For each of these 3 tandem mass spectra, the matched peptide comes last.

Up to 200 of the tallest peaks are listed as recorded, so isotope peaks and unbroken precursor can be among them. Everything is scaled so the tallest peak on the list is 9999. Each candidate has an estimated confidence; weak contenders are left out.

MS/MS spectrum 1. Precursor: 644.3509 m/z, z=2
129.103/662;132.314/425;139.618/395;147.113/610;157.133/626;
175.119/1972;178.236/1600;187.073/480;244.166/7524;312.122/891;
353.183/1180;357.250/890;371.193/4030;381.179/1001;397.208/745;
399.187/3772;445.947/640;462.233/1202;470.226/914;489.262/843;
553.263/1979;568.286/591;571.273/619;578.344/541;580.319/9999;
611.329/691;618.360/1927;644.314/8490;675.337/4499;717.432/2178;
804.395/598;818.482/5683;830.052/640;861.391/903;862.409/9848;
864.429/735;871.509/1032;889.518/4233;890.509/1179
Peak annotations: 147.113 = y1 | 244.166 = y2 | 357.250 = y3 | 618.360 = y5 | 717.432 = y6 | 818.482 = y7 | 889.518 = y8 | 399.187 = b4 | 470.226 = b5 | 571.273 = b6 | 129.103 = y1-H2O | 871.509 = y8-H2O | 580.319 = y11-NH3²⁺ | 381.179 = b4-H2O | 553.263 = b6-H2O | 371.193 = a4 | 462.233 = int(TVNF)
Proposed peptide: [Gln->pyro-Glu]-QSSLATVNFLPK (confident)
Calculated monoisotopic mass: 1286.6871 Da; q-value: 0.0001

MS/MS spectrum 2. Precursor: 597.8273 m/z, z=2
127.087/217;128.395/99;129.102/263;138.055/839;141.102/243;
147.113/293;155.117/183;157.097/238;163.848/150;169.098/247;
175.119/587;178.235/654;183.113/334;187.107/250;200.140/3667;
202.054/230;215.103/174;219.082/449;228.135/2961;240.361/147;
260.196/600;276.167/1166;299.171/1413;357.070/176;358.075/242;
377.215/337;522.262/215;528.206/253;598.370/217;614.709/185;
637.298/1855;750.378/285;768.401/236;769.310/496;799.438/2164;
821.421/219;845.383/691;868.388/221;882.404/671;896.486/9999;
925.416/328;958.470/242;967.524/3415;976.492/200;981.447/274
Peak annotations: 147.113 = y1 | 260.196 = y2 | 799.438 = y8 | 896.486 = y9 | 967.524 = y10 | 228.135 = b2 | 299.171 = b3 | 129.102 = y1-H2O | 200.140 = a2 | 141.102 = int(AP-CO) | 169.098 = int(AP)
Proposed peptide: NIAPPANAADLK (fairly confident)
Calculated monoisotopic mass: 1193.6404 Da; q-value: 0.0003; Protein: Nucleosome-remodeling factor subunit NURF301 isoform X1 (LOC113508019, A0A7E5X274); Residues: 1524-1535

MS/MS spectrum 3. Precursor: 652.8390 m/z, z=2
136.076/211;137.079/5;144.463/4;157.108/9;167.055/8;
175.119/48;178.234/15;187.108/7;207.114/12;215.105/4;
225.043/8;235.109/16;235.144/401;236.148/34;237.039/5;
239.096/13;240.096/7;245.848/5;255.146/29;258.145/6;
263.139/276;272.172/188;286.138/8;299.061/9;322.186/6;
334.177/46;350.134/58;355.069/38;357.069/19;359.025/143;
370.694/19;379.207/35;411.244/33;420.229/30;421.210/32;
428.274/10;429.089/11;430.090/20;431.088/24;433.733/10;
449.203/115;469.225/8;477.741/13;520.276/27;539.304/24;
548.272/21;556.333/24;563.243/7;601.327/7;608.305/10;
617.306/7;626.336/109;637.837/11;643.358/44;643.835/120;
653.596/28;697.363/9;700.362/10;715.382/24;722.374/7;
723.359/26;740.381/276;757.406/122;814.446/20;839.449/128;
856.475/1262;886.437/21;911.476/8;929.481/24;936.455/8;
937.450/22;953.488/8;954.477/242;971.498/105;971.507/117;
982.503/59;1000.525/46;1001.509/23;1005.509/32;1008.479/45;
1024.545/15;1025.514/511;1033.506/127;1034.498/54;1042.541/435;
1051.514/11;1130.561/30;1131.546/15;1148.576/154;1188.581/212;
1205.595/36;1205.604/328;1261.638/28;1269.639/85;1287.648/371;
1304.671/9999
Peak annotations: 175.119 = y1 | 272.172 = y2 | 428.274 = y3 | 556.333 = y4 | 643.358 = y5 | 322.186 = y5²⁺ | 757.406 = y6 | 379.207 = y6²⁺ | 856.475 = y7 | 971.498 = y8 | 1042.541 = y9 | 1205.604 = y10 | 263.139 = b2 | 334.177 = b3 | 449.203 = b4 | 548.272 = b5 | 1033.506 = b9 | 1130.561 = b10 | 157.108 = y1-H2O | 255.146 = y2-NH3 | 411.244 = y3-NH3 | 539.304 = y4-NH3 | 626.336 = y5-NH3 | 740.381 = y6-NH3 | 370.694 = y6-NH3²⁺ | 839.449 = y7-NH3 | 420.229 = y7-NH3²⁺ | 953.488 = y8-H2O | 954.477 = y8-NH3 | 477.741 = y8-NH3²⁺ | 1025.514 = y9-NH3 | 1188.581 = y10-NH3 | 235.144 = a2 | 421.210 = a4 | 520.276 = a5 | 1005.509 = a9 | 643.835 = parent-H2O²⁺ | 1304.671 = parent | 286.138 = int(ADV) | 350.134 = int(YAD) | 136.076 = immonium Y | 137.079 = immonium Y isotope | 236.148 = a2 isotope
Proposed peptide: VYADVNSQRPR (confident)
Calculated monoisotopic mass: 1303.6633 Da; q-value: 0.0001

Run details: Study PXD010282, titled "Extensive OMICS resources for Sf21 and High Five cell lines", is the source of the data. The study's record names Spodoptera frugiperda and Trichoplusia ni. Proteins were cut into peptides with trypsin. Charge deconvolution was applied to those fragments whose charge was readable.